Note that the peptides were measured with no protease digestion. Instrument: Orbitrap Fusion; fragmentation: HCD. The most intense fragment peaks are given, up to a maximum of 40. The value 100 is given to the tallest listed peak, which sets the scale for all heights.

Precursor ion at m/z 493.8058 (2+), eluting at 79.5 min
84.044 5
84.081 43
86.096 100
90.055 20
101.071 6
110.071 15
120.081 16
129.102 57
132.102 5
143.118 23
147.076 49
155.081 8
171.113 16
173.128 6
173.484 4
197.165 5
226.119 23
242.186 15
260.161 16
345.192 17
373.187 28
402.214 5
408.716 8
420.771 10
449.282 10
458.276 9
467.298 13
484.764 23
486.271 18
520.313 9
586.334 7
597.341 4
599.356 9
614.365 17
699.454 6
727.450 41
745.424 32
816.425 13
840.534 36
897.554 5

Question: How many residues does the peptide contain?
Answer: It contains 10 residues.

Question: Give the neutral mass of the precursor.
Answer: 985.597 Da, which is the difference m/z − 1.00728 multiplied by 2.

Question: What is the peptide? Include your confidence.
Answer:
- KLPGAFILGA 99%

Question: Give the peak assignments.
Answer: Imm-K-17 = 84.081 | Imm-L/I = 86.096 | y1 = 90.055 | Imm-F = 120.081 | int(LG-28) = 143.118 | y2 = 147.076 | int(PG) = 155.081 | int(LG) = 171.113 | int(PGA) = 226.119 | b2 = 242.186 | y3 = 260.161 | int(PGAF) = 373.187 | b8^2 = 420.771 | b9^2 = 449.282 | b5 = 467.298 | int(PGAFI) = 486.271 | y5 = 520.313 | b6-17 = 597.341 | int(PGAFIL) = 599.356 | b6 = 614.365 | a7 = 699.454 | b7 = 727.450 | y8 = 745.424 | b8 = 840.534 | b9 = 897.554

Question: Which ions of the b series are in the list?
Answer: b2, b5, b6, b7, b8 and b9.